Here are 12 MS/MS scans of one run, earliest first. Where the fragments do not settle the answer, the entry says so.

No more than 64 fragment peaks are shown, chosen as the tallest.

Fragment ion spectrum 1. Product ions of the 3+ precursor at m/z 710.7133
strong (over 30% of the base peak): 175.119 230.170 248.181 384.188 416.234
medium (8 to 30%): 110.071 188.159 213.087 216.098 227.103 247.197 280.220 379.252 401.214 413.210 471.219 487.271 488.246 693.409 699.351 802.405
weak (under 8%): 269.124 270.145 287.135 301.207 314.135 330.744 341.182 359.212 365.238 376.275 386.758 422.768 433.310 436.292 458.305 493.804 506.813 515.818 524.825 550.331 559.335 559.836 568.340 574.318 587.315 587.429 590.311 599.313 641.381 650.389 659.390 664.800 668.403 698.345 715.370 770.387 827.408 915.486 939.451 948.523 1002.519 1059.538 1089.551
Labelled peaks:
175.119	y1
401.214	y3
488.246	y4
587.315	y5
715.370	y6
802.405	y7
915.486	y8
1002.519	y9
1089.551	y10
587.429	b1
287.135	y2-NH3
384.188	y3-NH3
471.219	y4-NH3
698.345	y6-NH3
379.252	b3-H3PO4 2+
422.768	b4-H3PO4 2+
515.818	b6-H3PO4 2+
559.335	b7-H3PO4 2+
599.313	b7-H2O 2+
659.390	b9-H3PO4 2+
314.135	int. SPE
230.170	whole tag
559.836	b7-H3PO4 2+ isotope
Candidate sequences:
- (tmt)-K(tmt)TS(ph)SVSSISQVSPER: moderate
- (tmt)-K(tmt)T(ph)SSVSSISQVSPER: very weak
- (tmt)-K(tmt)TSS(ph)VSSISQVSPER: very weak
Positional isomers that this scan does not fully resolve.
Protein: Phosphatidylinositol 4-kinase alpha (PI4KA, P42356); Protein positions: 254-268

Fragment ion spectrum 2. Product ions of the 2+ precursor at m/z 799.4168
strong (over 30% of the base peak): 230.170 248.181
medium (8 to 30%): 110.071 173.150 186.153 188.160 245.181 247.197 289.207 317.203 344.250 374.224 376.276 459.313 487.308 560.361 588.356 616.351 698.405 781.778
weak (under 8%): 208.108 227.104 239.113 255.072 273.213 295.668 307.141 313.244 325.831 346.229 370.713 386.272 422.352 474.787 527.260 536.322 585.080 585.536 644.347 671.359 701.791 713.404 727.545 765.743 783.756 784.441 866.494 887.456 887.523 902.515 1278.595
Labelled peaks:
376.276	y1
560.361	y3
317.203	b1
374.224	b2
487.308	b3
616.351	b4
713.404	b5
784.441	b6
289.207	a1
346.229	a2
459.313	a3
588.356	a4
230.170	whole tag
Candidate sequences:
- (tmt)-SGLEPASS(ph)PSK(tmt): strong
- (tmt)-SGLEPAS(ph)SPSK(tmt): very weak
Positional isomers that this scan does not fully resolve.
PTMs: a TMT 6/10/11-plex tag on the N-terminus, phosphorylation on S8 and a TMT 6/10/11-plex tag on K11; Backbone bonds with an ion: 8 of 10; Protein: Nuclear receptor corepressor 2 (NCOR2, Q9Y618); Protein positions: 1964-1974

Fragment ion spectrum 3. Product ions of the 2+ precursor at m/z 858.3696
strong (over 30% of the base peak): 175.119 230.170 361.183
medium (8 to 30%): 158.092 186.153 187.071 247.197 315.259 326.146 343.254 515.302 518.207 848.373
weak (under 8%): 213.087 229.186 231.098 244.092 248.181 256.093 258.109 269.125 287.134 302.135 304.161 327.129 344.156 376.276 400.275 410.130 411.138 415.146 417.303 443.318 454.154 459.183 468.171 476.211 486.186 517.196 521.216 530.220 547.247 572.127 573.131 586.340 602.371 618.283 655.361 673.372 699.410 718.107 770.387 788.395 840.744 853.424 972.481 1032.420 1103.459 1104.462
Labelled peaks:
175.119	y1
304.161	y2
361.183	y3
476.211	y4
547.247	y5
618.283	y6
848.373	y8
343.254	b1
400.275	b2
515.302	b3
586.340	b4
158.092	y1-NH3
287.134	y2-NH3
344.156	y3-NH3
459.183	y4-NH3
530.220	y5-NH3
1032.420	y10-H3PO4
1103.459	y11-H3PO4
655.361	b5-H3PO4
770.387	b6-H3PO4
315.259	a1
187.071	int. DA
213.087	int. TE-H2O
231.098	int. TE
244.092	int. GDA
258.109	int. AAD
302.135	int. TEA
230.170	whole tag
Candidate sequences:
- (tmt)-LGDAS(ph)DTEAADGER: weak
- (tmt)-LGDASDT(ph)EAADGER: weak
Positional isomers that this scan does not fully resolve.
Protein: Centrosomal protein of 170 kDa protein B (CEP170B, Q9Y4F5); Protein positions: 1131-1144

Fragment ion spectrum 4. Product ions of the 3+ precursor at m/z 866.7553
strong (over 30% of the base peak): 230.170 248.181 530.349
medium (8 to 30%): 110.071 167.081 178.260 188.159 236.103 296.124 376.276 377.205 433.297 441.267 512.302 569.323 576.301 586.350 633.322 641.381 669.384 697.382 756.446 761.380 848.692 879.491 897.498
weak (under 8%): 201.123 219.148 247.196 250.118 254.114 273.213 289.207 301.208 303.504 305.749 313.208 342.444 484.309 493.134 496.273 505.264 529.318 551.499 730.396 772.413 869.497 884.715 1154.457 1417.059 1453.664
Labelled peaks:
376.276	y1
433.297	y2
530.349	y3
756.446	y5
377.205	b1
505.264	b2
576.301	b3
633.322	b4
761.380	b5
641.381	y4-H2O
441.267	b2-CH4SO
512.302	b3-CH4SO
569.323	b4-CH4SO
697.382	b5-CH4SO
897.498	b7-CH4SO
230.170	whole tag
Candidate sequences:
- (tmt)-M(ox)QAGQISVQSSEPSS(ph)PEPGK(tmt): weak
- (tmt)-M(ox)QAGQIS(ph)VQSSEPSSPEPGK(tmt): very weak
- (tmt)-M(ox)QAGQISVQSSEPS(ph)SPEPGK(tmt): very weak
- (tmt)-M(ox)QAGQISVQSS(ph)EPSSPEPGK(tmt): very weak
Positional isomers that this scan does not fully resolve.
Protein: Zinc finger E-box-binding homeobox 1 (ZEB1, P37275); Protein positions: 632-651

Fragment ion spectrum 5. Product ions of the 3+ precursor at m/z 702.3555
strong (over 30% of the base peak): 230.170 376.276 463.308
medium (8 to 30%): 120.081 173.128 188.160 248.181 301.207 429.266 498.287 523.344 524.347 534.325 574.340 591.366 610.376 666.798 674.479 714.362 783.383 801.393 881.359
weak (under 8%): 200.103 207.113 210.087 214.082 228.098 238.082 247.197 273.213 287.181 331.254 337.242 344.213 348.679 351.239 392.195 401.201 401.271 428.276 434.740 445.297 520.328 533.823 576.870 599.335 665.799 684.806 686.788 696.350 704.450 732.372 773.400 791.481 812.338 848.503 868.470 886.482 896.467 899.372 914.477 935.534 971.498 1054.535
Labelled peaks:
376.276	y1
463.308	y2
591.366	y3
704.450	y4
791.481	y5
848.503	y6
935.534	y7
301.207	b1
429.266	b2
812.338	b5
899.372	b6
445.297	y2-H2O
574.340	y3-NH3
287.181	y3-H2O 2+
344.213	y4-NH3 2+
498.287	b3-H3PO4
599.335	b4-H3PO4
714.362	b5-H3PO4
801.393	b6-H3PO4
881.359	b6-H2O
914.477	b7-H3PO4
971.498	b8-H3PO4
273.213	a1
401.271	a2
696.350	prec-H2O 3+
230.170	whole tag
Candidate sequences:
- (tmt)-AQS(ph)TDSLGTSGSLQSK(tmt): strong
- (tmt)-AQST(ph)DSLGTSGSLQSK(tmt): very weak
Positional isomers that this scan does not fully resolve.
PTMs: a TMT 6/10/11-plex tag on the N-terminus, phosphorylation on S3 and a TMT 6/10/11-plex tag on K16; Backbone bonds with an ion: 11 of 15; Protein: Rab GTPase-binding effector protein 1 (RABEP1, Q15276); Protein positions: 405-420

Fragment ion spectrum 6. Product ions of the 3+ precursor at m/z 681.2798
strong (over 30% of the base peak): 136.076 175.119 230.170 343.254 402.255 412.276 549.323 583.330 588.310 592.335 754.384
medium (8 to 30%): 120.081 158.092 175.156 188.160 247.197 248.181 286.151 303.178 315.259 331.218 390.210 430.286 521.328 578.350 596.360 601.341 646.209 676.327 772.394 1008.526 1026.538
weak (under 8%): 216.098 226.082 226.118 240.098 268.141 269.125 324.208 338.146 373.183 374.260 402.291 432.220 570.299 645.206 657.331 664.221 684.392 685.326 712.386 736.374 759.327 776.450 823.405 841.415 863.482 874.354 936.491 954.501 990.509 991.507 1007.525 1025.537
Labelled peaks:
175.119	y1
303.178	y2
432.220	y3
331.218	b1
402.255	b2
549.323	b3
712.386	b4
158.092	y1-NH3
286.151	y2-NH3
759.327	y6-H3PO4
874.354	y7-H3PO4
374.260	a2
521.328	a3
684.392	a4
120.081	immonium F
136.076	immonium Y
230.170	whole tag
Candidate sequences:
- (tmt)-TAFYNEDDS(ph)EEEQR: very strong
PTMs: a TMT 6/10/11-plex tag on the N-terminus and phosphorylation on S9; Backbone bonds with an ion: 7 of 13; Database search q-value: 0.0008; Protein: PH-interacting protein (PHIP, Q8WWQ0); Protein positions: 1775-1788

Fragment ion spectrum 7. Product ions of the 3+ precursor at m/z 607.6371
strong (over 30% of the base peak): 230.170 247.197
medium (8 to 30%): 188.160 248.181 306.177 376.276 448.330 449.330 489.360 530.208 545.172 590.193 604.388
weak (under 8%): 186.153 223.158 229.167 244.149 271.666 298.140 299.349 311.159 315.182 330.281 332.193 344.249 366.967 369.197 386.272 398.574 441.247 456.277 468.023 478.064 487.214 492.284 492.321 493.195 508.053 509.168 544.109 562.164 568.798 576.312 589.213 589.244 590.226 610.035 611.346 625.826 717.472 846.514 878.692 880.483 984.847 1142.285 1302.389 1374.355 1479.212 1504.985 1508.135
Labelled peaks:
376.276	y1
489.360	y2
604.388	y3
717.472	y4
846.514	y5
386.272	b1
456.277	b2-NH3
271.666	b3-H3PO4 2+
230.170	whole tag
Candidate sequences:
- (tmt)-RSS(ph)S(ph)PAELDLK(tmt): moderate
- (tmt)-RS(ph)SS(ph)PAELDLK(tmt): very weak
Positional isomers that this scan does not fully resolve.
Protein: Ral GTPase-activating protein subunit alpha-2 (RALGAPA2, Q2PPJ7); Protein positions: 818-828

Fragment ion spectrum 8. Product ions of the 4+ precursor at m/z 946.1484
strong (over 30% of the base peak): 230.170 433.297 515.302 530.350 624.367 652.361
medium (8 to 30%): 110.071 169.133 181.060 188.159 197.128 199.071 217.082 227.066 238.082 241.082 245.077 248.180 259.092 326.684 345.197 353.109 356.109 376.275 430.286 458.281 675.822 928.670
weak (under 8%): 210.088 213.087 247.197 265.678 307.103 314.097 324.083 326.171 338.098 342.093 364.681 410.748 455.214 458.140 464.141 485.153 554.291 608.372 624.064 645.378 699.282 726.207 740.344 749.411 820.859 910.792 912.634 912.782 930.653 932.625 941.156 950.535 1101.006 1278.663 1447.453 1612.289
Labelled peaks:
376.275	y1
433.297	y2
530.350	y3
265.678	y3 2+
645.378	y4
345.197	b1
458.281	b2
515.302	b3
652.361	b4
326.684	b4 2+
749.411	b5
675.822	b10 2+
740.344	b11 2+
430.286	a2
624.367	a4
169.133	int. PV-CO
197.128	int. PV
199.071	int. ES-H2O
213.087	int. DP
217.082	int. ES
227.066	int. ED-H2O
241.082	int. EE-H2O
245.077	int. ED
259.092	int. EE
326.171	int. PVE
455.214	int. PVEE
699.282	int. PVEEED
110.071	immonium H
230.170	whole tag
Candidate sequences:
- (tmt)-DLGHPVEEEDELESGDQEDEDDES(ph)EDPGK(tmt): weak
- (tmt)-DLGHPVEEEDELES(ph)GDQEDEDDESEDPGK(tmt): very weak
Positional isomers that this scan does not fully resolve.
Protein: General vesicular transport factor p115 (USO1, O60763); Protein positions: 929-957

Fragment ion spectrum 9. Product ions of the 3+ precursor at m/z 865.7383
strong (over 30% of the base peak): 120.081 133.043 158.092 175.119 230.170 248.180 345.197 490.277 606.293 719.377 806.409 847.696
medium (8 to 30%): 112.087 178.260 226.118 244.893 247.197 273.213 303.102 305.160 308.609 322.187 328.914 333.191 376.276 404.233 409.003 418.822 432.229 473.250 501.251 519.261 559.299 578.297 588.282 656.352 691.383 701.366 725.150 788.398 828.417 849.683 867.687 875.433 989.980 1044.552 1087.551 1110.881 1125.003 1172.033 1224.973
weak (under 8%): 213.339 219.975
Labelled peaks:
175.119	y1
322.187	y2
490.277	y4
345.197	b1
432.229	b2
519.261	b3
606.293	b4
719.377	b5
806.409	b6
158.092	y1-NH3
305.160	y2-NH3
473.250	y4-NH3
559.299	y5-H3PO4
989.980	y18-H3PO4 2+
501.251	b3-H2O
588.282	b4-H2O
701.366	b5-H2O
788.398	b6-H2O
875.433	b7-H2O
404.233	a2
578.297	a4
691.383	a5
112.087	immonium R-NH3
120.081	immonium F
133.043	immonium C(cam)
230.170	whole tag
Candidate sequences:
- (tmt)-DSSSLSSC(cam)TSGILEERS(ph)PAFR: moderate
- (tmt)-DSSSLSSC(cam)TS(ph)GILEERSPAFR: very weak
- (tmt)-DSSSLSSC(cam)T(ph)SGILEERSPAFR: very weak
Positional isomers that this scan does not fully resolve.
Protein: Cdc42 effector protein 4 (CDC42EP4, Q9H3Q1); Protein positions: 306-326

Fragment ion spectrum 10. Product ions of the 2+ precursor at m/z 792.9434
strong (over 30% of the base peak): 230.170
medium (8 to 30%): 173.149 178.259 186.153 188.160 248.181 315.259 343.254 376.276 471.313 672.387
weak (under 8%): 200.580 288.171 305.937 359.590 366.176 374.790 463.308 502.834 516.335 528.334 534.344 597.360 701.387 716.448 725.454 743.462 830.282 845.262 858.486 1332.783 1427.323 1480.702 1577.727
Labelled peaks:
376.276	y1
463.308	y2
534.344	y3
343.254	b1
471.313	b2
528.334	b3
672.387	b5
516.335	y3-H2O
716.448	y5-H3PO4
597.360	b4-H2O
315.259	a1
230.170	whole tag
Candidate sequences:
- (tmt)-LQGSGVS(ph)LASK(tmt): strong
PTMs: a TMT 6/10/11-plex tag on the N-terminus, phosphorylation on S7 and a TMT 6/10/11-plex tag on K11; Backbone bonds with an ion: 7 of 10; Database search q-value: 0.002; Protein: Neuroblast differentiation-associated protein AHNAK (AHNAK, Q09666); Protein positions: 5848-5858

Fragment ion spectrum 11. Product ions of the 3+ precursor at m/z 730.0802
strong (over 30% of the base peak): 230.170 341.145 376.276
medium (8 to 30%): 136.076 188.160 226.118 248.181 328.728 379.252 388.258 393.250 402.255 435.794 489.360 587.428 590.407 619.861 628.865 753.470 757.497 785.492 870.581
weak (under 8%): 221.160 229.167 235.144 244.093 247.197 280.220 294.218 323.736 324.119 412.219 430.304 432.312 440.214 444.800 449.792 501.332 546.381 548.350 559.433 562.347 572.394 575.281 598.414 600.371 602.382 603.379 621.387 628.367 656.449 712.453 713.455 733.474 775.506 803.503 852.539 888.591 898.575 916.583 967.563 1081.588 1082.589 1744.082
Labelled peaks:
376.276	y1
489.360	y2
590.407	y3
753.470	y4
852.539	y5
967.563	y6
587.428	b1
294.218	b1 2+
572.394	y3-H2O
656.449	b2-H3PO4
328.728	b2-H3PO4 2+
785.492	b3-H3PO4
393.250	b3-H3PO4 2+
898.575	b4-H3PO4
449.792	b4-H3PO4 2+
562.347	b6-H3PO4 2+
619.861	b7-H3PO4 2+
559.433	a1
341.145	int. PQD
440.214	int. PQDV
136.076	immonium Y
230.170	whole tag
Candidate sequences:
- (tmt)-K(tmt)S(ph)ELPQDVYTIK(tmt): very strong
PTMs: a TMT 6/10/11-plex tag on the N-terminus, a TMT 6/10/11-plex tag on K1, phosphorylation on S2 and a TMT 6/10/11-plex tag on K12; Backbone bonds with an ion: 7 of 11; Protein: Serine/threonine-protein phosphatase 2A 56 kDa regulatory subunit delta isoform (PPP2R5D, Q14738); Protein positions: 572-583

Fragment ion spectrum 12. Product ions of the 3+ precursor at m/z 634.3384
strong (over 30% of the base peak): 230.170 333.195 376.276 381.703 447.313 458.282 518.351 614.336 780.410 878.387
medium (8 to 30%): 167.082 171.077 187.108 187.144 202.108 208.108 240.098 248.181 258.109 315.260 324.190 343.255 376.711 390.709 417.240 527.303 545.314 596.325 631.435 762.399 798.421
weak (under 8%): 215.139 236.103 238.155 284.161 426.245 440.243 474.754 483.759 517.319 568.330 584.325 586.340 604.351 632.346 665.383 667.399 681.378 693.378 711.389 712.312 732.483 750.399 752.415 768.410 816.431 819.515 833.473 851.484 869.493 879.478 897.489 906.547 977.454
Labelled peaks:
376.276	y1
447.313	y2
518.351	y3
631.435	y4
732.483	y5
819.515	y6
906.547	y7
343.255	b1
458.282	b2
545.314	b3
712.312	b4
527.303	b3-H2O
614.336	b4-H3PO4
711.389	b5-H3PO4
798.421	b6-H3PO4
878.387	b6-H2O
897.489	b7-H3PO4
977.454	b7-H2O
315.260	a1
517.319	a3
187.108	int. SV
187.144	int. TL-CO
215.139	int. TL
284.161	int. PSV
230.170	whole tag
Candidate sequences:
- (tmt)-LDSS(ph)PSVSSTLAAK(tmt): strong
PTMs: a TMT 6/10/11-plex tag on the N-terminus, phosphorylation on S4 and a TMT 6/10/11-plex tag on K14; Backbone bonds with an ion: 11 of 13; Protein: Treacle protein (TCOF1, Q13428); Protein positions: 1225-1238

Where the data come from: The sample was obtained from Homo sapiens. The study asks how the orphan receptor GPR146 shapes protein abundance and phosphorylation signalling in human SGBS preadipocytes. Control and GPR146 knockdown cells (three replicates each) were multiplexed with TMT6plex and analysed as total proteome input and as TiO2-enriched phosphopeptides, each fractionated by high-pH reversed phase. Sample details: strain: SGBS; material: preadipocyte cells; extract: TiO2-enriched phosphopeptides; multiplexed conditions: control and GPR146 knockdown, 3 replicates each. Protein digestion was performed with trypsin. Tandem mass spectra were obtained on Orbitrap Fusion Lumos by means of HCD fragmentation.